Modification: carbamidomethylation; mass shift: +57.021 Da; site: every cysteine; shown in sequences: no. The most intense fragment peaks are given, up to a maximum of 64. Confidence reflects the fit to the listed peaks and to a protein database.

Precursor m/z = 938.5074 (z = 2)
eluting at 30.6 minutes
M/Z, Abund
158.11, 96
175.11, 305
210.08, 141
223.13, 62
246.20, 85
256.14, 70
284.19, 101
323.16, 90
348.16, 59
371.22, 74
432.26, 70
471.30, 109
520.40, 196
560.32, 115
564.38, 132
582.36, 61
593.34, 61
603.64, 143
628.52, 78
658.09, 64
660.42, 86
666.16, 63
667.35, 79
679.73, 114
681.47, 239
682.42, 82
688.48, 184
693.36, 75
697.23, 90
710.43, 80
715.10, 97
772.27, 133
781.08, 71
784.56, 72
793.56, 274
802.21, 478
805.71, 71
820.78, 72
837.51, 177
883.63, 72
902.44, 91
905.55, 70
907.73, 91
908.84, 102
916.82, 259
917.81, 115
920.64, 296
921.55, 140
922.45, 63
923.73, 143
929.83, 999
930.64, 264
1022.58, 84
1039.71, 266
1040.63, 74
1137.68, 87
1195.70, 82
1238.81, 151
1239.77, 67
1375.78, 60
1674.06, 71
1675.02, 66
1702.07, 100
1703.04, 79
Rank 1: SSVPLHTDTTRPLPGAAR (confidence 0.99)
Modifications: none
Formula: C80H134N26O26
Error: +2.1 ppm
Intensity explained: 51%
Cleavages seen: 8 of 17
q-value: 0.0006
Protein match: Trichohyalin-plectin-homology domain-containing protein (Tb11.01.2800, Q383H7)
Location: 61-78
Neutral mass: 1875.000 Da
Order not shown by the fragments: T7-D8, T9-R11, P12-L13, P14-R18
Peak labels: 158.11 y1-NH3 or b2-NH3; 175.11 b2 or y1; 246.20 y2 or a3; 256.14 b3-H2O; 371.22 b4; 471.30 y5; 520.40 y10^2 or b10^2; 593.34 a6; 628.52 y12^2; 681.47 y7; 682.42 y7+i; 697.23 y13^2; 802.21 y15^2; 837.51 y8 or b8; 920.64 y9-H2O; 929.83 p-H2O^2; 1022.58 y10-NH3; 1039.71 y10; 1040.63 y10+i; 1137.68 y11-NH3; 1195.70 b11; 1375.78 y13-NH3; 1674.06 a17; 1702.07 y16; 1703.04 y16+i

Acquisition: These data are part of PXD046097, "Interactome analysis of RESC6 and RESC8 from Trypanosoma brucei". The sample originates from Trypanosoma brucei. Digestion of the proteins employed trypsin. Recorded with HCD fragmentation (instrument: Orbitrap Fusion Lumos). The fragment scans are low resolution (about ±0.5 m/z).